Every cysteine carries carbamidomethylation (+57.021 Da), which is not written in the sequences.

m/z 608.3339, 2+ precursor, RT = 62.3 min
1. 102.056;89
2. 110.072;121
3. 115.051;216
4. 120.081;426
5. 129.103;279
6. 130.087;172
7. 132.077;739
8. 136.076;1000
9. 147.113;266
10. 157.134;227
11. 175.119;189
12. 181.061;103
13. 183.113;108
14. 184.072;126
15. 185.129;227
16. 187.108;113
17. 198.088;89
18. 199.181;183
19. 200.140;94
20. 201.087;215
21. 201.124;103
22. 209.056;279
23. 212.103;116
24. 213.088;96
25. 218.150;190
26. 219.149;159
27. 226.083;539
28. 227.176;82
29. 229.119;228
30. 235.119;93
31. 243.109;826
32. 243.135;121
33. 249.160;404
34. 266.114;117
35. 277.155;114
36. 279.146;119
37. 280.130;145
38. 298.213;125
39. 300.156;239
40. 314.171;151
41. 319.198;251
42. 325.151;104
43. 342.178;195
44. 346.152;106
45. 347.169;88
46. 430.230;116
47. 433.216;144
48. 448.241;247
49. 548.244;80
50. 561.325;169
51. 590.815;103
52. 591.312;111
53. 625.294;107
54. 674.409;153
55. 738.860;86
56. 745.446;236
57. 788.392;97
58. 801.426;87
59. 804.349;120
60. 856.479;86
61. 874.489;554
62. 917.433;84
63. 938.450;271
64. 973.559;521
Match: NQVEALIETAK
Confidence: 0.99
Modified residues: none; Molecular formula: C52H90N14O19; Calculated monoisotopic mass: 1214.6507 Da; Mass error: +2.1 ppm; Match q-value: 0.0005; Neutral mass: 1214.653 Da; Order taken from the database: N1-Q2
Fragment annotation: immonium E at 102.056; y1-H2O at 129.103; y1-NH3 at 130.087; y1 at 147.113; y2-H2O at 200.140; y2-NH3 at 201.124; y2 at 218.150; b2-NH3 at 226.083; b2 at 243.109; internal ALI at 298.213; internal VEA at 300.156; internal EAL at 314.171; y3 at 319.198; b3-NH3 at 325.151; b3 at 342.178; y4-H2O at 430.230; y4 at 448.241; y5 at 561.325; y6 at 674.409; y7 at 745.446; y8-H2O at 856.479; y8 at 874.489; y9 at 973.559

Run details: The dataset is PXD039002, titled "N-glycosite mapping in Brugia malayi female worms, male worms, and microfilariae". Species of origin: Brugia malayi. Recorded for this sample: material: microfilariae; time: microfilariae; treatment: PNGase F deglycosylation in 18O water; extract: total tryptic peptides (no enrichment). Proteins were cut into peptides with trypsin. Spectra were recorded on Q Exactive using HCD fragmentation.